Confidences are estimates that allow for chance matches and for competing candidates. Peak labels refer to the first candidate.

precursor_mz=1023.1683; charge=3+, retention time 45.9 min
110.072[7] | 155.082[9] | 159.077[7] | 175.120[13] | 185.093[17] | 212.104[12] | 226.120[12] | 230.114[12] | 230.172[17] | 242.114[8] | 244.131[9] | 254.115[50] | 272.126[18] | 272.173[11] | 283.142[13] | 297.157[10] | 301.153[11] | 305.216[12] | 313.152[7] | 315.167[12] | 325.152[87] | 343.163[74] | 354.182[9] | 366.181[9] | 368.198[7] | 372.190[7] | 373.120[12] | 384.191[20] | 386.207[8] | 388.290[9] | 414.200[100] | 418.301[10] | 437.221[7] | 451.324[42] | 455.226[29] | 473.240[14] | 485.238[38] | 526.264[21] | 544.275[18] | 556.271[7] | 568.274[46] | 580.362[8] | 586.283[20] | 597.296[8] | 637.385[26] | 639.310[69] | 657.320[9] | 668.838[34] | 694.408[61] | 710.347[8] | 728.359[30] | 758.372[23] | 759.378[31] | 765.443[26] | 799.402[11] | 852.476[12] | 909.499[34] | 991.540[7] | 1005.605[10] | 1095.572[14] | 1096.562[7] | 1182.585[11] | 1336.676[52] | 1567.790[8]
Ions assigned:
155.082: internal PG
159.077: internal AS
185.093: b2
212.104: internal ASA-18
230.114: internal ASA
242.114: internal GSP
244.131: a3
254.115: b3-18
272.126: b3
301.153: internal ASAA
305.216: tag ion
315.167: a4
325.152: b4-18
343.163: b4
386.207: a5
414.200: b5
451.324: y1
485.238: b6
568.274: b7-18
580.362: y2
586.283: b7
637.385: y3
639.310: b8-18
657.320: b8
668.838: y12^2
694.408: y4
710.347: b9-18
728.359: b9
765.443: y5
799.402: b10
852.476: y6
909.499: y7
1095.572: y9
1182.585: y10
1336.676: y12
Best candidate: [Acetyl]-AASAAATAAASAATAASAASGSPGSGEGSAGGEK[TMTpro] (confidence 99%)
Precursor error: +5.5 ppm
Share of listed intensity explained: 73%
Bonds covered: 19 of 33
Measured neutral mass: 3066.483 Da

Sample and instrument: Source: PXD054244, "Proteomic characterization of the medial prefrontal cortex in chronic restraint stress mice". Sample source (organism): Mus musculus. Sample details: material: medial prefrontal cortex. The peptides result from digestion with trypsin. MS used: Orbitrap Fusion Lumos.